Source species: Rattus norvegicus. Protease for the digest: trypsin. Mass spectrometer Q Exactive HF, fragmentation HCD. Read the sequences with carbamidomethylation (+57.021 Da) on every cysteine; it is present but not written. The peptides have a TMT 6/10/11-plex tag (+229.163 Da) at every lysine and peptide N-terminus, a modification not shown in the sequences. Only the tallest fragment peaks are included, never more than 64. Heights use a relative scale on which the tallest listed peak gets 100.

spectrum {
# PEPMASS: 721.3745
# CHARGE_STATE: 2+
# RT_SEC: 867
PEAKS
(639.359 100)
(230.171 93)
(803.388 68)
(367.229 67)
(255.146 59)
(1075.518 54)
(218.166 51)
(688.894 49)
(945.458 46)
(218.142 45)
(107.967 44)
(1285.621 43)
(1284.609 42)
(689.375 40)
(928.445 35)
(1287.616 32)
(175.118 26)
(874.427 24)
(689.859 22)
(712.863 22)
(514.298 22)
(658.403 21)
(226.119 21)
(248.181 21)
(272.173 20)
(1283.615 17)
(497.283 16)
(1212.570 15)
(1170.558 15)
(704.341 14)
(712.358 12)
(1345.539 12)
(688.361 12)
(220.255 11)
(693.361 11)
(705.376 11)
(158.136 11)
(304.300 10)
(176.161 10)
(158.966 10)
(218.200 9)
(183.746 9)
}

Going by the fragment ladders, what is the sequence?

From precursor m/z 721.3745 and charge 2+, the neutral mass comes to 1440.734 Da.

In the y series, reading runs from the C-terminus and begins at water plus a proton (19.018):
y1 175.118: +156.100 = R
y2 272.173: +97.055 = P
y4 497.283: +225.110 = possibly P + Q
y6 639.359: +142.076 = a gap consistent with A + A
y ion 928.445: +289.086 = possibly C(+57.02) + E
y ion 1075.518: +147.073 = F
Remaining mass between the last y ion and MH+: 366.22 = H with the terminal +229.16

b-ion series, N-terminus onward, starting at 1.007 (a proton):
b1 367.229: +366.222 = H with the terminal +229.16
b2 514.298: +147.069 = F
b4 688.361: +174.063 = a gap consistent with S + S
b5 803.388: +115.027 = D
b6 874.427: +71.039 = A
b7 945.458: +71.031 = A

Result: HF(174.063 Da)DAA(225.110 Da)PR, incomplete where a mass is shown.

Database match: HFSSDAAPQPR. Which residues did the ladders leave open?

174.063 Da is SS, whose residues add up to 174.064.
225.110 Da is PQ, whose residues add up to 225.111.
Total: 1440.731 Da calculated, 1440.734 Da from the precursor.

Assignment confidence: 99%
Matched peaks:
175.12	y1
272.17	y2
497.28	y4
639.36	y6
928.45	y9
1075.52	y10
367.23	b1
514.30	b2
688.36	b4
803.39	b5
874.43	b6
945.46	b7
255.15	y2-NH3
712.86	precursor-NH3 2+
226.12	internal PQ
230.17	intact tag